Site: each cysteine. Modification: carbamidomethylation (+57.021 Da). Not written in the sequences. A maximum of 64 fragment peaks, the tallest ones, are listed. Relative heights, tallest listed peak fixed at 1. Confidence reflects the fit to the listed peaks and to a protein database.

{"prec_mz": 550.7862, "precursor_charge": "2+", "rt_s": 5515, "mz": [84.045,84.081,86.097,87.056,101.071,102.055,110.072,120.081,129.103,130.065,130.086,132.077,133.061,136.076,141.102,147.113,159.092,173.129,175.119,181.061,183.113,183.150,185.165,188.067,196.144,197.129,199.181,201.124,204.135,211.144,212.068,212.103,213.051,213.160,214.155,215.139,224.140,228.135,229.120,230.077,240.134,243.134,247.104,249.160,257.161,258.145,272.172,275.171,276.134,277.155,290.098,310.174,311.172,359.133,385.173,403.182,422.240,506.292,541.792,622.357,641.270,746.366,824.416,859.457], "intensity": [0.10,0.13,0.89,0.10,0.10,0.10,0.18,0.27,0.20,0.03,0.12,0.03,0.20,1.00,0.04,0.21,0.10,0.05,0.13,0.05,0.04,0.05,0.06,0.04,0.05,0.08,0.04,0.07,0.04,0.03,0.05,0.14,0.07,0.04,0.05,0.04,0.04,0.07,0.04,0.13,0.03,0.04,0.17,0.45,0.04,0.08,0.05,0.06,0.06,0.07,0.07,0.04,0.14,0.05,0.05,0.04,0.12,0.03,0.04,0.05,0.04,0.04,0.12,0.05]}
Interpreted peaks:
  147.113 y1
  275.171 y2
  422.240 y3
  622.357 y5
  824.416 y7
  277.155 b2
  129.103 y1-H2O
  130.086 y1-NH3
  257.161 y2-H2O
  258.145 y2-NH3
  249.160 a2
  173.129 LS-CO internal
  183.113 LS-H2O internal
  201.124 LS internal
  276.134 FQ internal
  290.098 SDS internal
  403.182 LSDS internal
  84.045 imm(Q-NH3)
  84.081 imm(K-NH3)
  86.097 imm(L/I)
  101.071 imm(Q)
  120.081 imm(F)
  136.076 imm(Y)
Interpretation: YLSDSIFQK (very high, 98%)
Modifications: none
Formula: C51H77N11O16
Precursor error: +2.6 ppm
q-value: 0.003
Measured neutral mass: 1099.558 Da

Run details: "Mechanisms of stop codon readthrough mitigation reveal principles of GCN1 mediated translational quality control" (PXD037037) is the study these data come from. Organisms in this study: Caenorhabditis elegans and Homo sapiens. The proteins underwent trypsin digestion. Peptides were fragmented with HCD and the spectra were recorded on Q Exactive HF.